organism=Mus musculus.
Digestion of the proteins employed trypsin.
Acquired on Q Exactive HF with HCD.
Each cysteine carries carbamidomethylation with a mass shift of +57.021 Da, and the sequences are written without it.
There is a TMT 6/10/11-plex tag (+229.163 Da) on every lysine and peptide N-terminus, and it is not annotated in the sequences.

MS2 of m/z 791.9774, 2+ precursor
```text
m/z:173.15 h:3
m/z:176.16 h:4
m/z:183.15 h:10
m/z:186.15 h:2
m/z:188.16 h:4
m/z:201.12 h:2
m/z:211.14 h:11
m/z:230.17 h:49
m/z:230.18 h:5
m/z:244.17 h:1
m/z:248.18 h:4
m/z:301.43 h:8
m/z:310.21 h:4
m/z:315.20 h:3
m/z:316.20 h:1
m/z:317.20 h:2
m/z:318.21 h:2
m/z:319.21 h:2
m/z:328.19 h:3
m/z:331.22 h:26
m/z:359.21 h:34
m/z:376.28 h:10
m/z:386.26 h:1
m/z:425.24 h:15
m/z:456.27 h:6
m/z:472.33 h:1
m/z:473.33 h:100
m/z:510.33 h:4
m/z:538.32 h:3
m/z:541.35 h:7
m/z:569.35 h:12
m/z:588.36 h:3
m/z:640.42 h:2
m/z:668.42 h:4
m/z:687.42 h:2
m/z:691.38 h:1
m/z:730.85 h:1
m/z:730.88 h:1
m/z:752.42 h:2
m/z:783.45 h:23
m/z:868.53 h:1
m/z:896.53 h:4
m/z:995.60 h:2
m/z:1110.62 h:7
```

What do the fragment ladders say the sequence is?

The precursor appears at m/z 791.9774 with charge 2+; its neutral mass is 1581.940 Da.

y series, read from the C-terminus, beginning at water plus a proton (19.018):
y1 376.28: +357.26 = K(+229.16)
y2 473.33: +97.05 = P
y3 588.36: +115.03 = D
y4 687.42: +99.06 = V
Mass difference, last y ion to MH+: 895.53 = unidentified residues

b series, N-terminal end first, starting from the mass of a proton (1.007):
b1 359.21: +358.20 = E with the terminal +229.16
b2 456.27: +97.06 = P
b3 569.35: +113.08 = L/I
b4 668.42: +99.07 = V
b5 783.45: +115.03 = D
b6 896.53: +113.08 = L/I
b7 995.60: +99.07 = V
b8 1110.62: +115.02 = D
Step from the last b ion to MH+ less water: 454.32 = a gap that fits K(+229.16) + P (order open)

The peptide assignment is EPLVDIVDPK, for which the calculated mass is 1581.938 Da. Note that the steps do not separate L from I.

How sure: secure, 99%
Interpreted peaks: PL-CO internal = 183.15, PL internal = 211.14, cleaved tag = 230.17, PLV internal = 310.21, LVD internal = 328.19, a1 = 331.22, b1 = 359.21, y1 = 376.28, PLVD internal = 425.24, b2 = 456.27, y2 = 473.33, PLVDI internal = 538.32, a3 = 541.35, b3 = 569.35, y3 = 588.36, a4 = 640.42, b4 = 668.42, y4 = 687.42, b5 = 783.45, a6 = 868.53, b6 = 896.53, b7 = 995.60, b8 = 1110.62